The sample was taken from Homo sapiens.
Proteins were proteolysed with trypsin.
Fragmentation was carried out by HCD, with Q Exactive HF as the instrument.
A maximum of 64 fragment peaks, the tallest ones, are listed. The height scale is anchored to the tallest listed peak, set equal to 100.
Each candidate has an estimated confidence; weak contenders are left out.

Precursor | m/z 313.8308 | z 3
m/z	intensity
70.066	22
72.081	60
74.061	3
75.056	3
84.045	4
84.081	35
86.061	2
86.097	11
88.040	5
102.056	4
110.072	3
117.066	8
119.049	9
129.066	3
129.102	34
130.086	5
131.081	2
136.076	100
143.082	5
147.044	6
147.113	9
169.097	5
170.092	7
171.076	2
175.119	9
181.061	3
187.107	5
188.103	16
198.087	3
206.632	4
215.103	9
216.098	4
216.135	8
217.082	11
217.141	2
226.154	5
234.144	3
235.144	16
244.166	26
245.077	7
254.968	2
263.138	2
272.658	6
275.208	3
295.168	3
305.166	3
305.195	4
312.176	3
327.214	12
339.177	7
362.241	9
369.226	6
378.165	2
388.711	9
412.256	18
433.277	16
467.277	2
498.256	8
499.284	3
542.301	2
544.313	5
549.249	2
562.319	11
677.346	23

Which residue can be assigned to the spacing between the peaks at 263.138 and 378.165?
gap=115.027; residue=aspartate (D); residue mass=115.027

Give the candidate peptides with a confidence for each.
  YVDEASKK (99%)

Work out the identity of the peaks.
72.081 V immonium, 74.061 y1++, 84.045 E-H2O immonium, 84.081 K-NH3 immonium, 88.040 D immonium, 102.056 E immonium, 129.102 y1-H2O, 130.086 y1-NH3, 136.076 Y immonium, 147.113 y1, 187.107 internal VD-CO, 215.103 internal VD, 216.135 internal SK, 217.082 internal DE-CO, 217.141 y4++, 235.144 a2, 245.077 internal DE, 263.138 b2, 272.658 y5-H2O++, 275.208 y2, 339.177 y6++, 362.241 y3, 378.165 b3, 388.711 y7++, 433.277 y4, 544.313 y5-H2O, 562.319 y5, 677.346 y6

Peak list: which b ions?
b2 and b3.

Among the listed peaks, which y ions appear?
y1, y2, y3, y4, y5, y6 and y7.

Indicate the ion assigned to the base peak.
Peak at m/z 136.076, assigned Y immonium: the immonium ion of tyrosine.